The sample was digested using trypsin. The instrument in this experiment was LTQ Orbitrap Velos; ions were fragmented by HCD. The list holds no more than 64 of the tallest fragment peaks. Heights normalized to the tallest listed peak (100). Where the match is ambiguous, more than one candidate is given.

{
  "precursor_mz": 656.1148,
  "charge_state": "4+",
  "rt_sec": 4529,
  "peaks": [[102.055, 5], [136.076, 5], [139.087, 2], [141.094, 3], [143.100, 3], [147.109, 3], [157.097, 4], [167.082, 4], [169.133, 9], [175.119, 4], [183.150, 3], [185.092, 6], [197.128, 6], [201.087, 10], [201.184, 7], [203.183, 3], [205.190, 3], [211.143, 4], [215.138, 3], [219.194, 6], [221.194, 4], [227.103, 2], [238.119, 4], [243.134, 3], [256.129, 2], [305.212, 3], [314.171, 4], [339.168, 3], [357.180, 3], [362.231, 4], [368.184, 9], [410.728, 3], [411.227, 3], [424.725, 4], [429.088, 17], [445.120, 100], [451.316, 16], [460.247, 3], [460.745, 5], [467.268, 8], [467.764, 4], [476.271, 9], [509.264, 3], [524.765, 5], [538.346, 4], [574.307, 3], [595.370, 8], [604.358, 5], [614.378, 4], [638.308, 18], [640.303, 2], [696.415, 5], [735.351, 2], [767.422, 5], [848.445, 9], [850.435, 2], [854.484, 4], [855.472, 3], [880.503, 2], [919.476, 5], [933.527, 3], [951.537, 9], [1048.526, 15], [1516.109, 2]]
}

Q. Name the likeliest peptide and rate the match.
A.
  [iTRAQ8plex]-GM[Oxidation]EPLAELAELPVPSATGSK[iTRAQ8plex]: 99%

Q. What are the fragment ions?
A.
imm(E): 102.055
int(PSA-H2O): 238.119
int(PSA): 256.129
cleaved tag: 305.212
int(LAE): 314.171
int(PSAT): 357.180
b1: 362.231
int(EPLA): 411.227
y1: 451.316
y7-H2O²⁺: 467.268
y7-H2O²⁺+i: 467.764
y7²⁺: 476.271
b2: 509.264
y2: 538.346
b3-CH4SO: 574.307
y3: 595.370
b3: 638.308
y4: 696.415
b5: 848.445
y6: 854.484
b6-CH4SO: 855.472
b6: 919.476
y7-H2O: 933.527
y7: 951.537
b7: 1048.526

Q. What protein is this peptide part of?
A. DNA-directed RNA polymerase I subunit RPA34 (Polr1g, A6J8M5, Rattus norvegicus), residues 228 to 247.

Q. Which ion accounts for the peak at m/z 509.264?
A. The peak at m/z 509.264 is assigned to b2, which represents the first 2 residues (GM), charge 1+.

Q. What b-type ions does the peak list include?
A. b1, b2, b3, b5, b6 and b7.

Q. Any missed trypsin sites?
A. It has none.